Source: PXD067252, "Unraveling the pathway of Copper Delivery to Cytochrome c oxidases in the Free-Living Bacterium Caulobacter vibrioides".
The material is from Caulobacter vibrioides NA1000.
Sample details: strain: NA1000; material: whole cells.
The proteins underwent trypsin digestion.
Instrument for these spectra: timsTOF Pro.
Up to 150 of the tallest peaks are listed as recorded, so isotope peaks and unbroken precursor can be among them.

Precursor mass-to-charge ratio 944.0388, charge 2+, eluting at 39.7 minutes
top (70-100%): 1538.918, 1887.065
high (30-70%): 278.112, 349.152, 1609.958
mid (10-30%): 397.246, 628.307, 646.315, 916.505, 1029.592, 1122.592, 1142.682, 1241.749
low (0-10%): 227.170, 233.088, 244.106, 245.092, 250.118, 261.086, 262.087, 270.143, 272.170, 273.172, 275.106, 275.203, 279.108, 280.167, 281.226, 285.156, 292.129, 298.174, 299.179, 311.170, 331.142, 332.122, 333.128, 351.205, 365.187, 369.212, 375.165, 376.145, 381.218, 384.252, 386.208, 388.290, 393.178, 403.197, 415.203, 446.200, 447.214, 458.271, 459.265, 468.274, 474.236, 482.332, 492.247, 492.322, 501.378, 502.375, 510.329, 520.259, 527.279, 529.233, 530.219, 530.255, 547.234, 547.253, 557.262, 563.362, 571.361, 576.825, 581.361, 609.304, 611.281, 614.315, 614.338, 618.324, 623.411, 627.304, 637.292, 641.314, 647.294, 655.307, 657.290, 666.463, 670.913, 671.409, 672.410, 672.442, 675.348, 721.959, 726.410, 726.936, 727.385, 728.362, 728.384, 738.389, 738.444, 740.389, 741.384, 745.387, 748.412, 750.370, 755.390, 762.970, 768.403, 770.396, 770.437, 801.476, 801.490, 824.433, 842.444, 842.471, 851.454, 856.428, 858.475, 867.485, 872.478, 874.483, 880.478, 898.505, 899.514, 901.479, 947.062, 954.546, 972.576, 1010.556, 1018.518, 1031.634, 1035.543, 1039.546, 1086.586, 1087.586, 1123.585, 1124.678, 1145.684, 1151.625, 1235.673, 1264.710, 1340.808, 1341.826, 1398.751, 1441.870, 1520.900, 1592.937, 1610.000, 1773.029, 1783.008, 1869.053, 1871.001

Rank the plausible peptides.
NYAPTVVLLDEGNLIKK (confidence 99%)

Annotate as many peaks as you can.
{"275.203": "y2+", "388.290": "y3+", "501.378": "y4+", "672.442": "y6+", "801.476": "y7+", "916.505": "y8+", "1029.592": "y9+", "1142.682": "y10+", "1241.749": "y11+", "1340.808": "y12+", "670.913": "y12++", "1441.870": "y13+", "1538.918": "y14+", "1609.958": "y15+", "1773.029": "y16+", "278.112": "b2+", "349.152": "b3+", "446.200": "b4+", "547.253": "b5+", "646.315": "b6+", "745.387": "b7+", "858.475": "b8+", "1086.586": "b10+", "898.505": "y8-H2O+", "1124.678": "y10-H2O+", "1520.900": "y14-H2O+", "1592.937": "y15-NH3+", "261.086": "b2-NH3+", "331.142": "b3-H2O+", "332.122": "b3-NH3+", "529.233": "b5-H2O+", "530.219": "b5-NH3+", "628.307": "b6-H2O+", "727.385": "b7-H2O+", "728.362": "b7-NH3+", "954.546": "b9-NH3+", "250.118": "a2+", "618.324": "a6+", "1887.065": "prec+", "270.143": "internal-APT", "280.167": "internal-PTV-H2O", "285.156": "internal-GNL", "298.174": "internal-PTV", "369.212": "internal-APTV", "397.246": "internal-PTVV", "510.329": "internal-PTVVL", "623.411": "internal-PTVVLL", "333.128": "b3-NH3+ isotope", "728.384": "b7-H2O+ isotope", "899.514": "y8-H2O+ isotope", "1087.586": "b10+ isotope"}

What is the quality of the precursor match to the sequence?
The calculated m/z equals 944.0329; accordingly, the error equals +6.2 ppm.

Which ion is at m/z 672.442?
The signal at m/z 672.442 is annotated y6+: the last 6 residues (GNLIKK), charge 1+.